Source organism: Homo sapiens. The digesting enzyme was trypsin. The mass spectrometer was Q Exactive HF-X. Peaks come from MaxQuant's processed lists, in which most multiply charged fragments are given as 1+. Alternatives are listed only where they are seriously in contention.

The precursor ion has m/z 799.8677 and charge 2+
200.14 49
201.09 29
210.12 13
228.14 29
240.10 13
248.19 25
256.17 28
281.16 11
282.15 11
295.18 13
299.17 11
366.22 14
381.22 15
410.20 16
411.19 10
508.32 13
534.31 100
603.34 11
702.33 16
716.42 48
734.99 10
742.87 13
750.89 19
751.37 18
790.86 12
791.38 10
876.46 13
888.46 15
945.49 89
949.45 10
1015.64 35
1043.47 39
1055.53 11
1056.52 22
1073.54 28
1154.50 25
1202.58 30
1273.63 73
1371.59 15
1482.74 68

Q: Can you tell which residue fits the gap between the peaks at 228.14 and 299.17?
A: A residue mass of 71.04, that of alanine (A), matches the observed gap of 71.03.

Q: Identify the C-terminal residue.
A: R, arginine.

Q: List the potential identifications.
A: QVAEQGGDLS[+79.9663]PAANR[+6.0201], probability 0.99

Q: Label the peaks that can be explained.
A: 200.14 -> a2, 201.09 -> internal AE, 210.12 -> b2-H2O, 228.14 -> b2, 281.16 -> b3-H2O, 282.15 -> b3-NH3, 295.18 -> y2, 299.17 -> b3, 366.22 -> y3, 410.20 -> b4-H2O, 411.19 -> b4-NH3, 534.31 -> y5, 603.34 -> y6-H3PO4, 716.42 -> y7-H3PO4, 790.86 -> p-H2O++, 888.46 -> y9-H3PO4, 945.49 -> y10-H3PO4, 1043.47 -> y10, 1073.54 -> y11-H3PO4, 1154.50 -> y11-NH3, 1202.58 -> y12-H3PO4, 1273.63 -> y13-H3PO4, 1371.59 -> y13

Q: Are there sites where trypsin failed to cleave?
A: No missed cleavages.

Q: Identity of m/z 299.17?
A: The identity of the m/z 299.17 peak is b3: the first 3 residues (QVA), charge 1+.

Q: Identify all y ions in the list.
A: y2, y3, y5, y10 and y13.

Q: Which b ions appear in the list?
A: b2 and b3.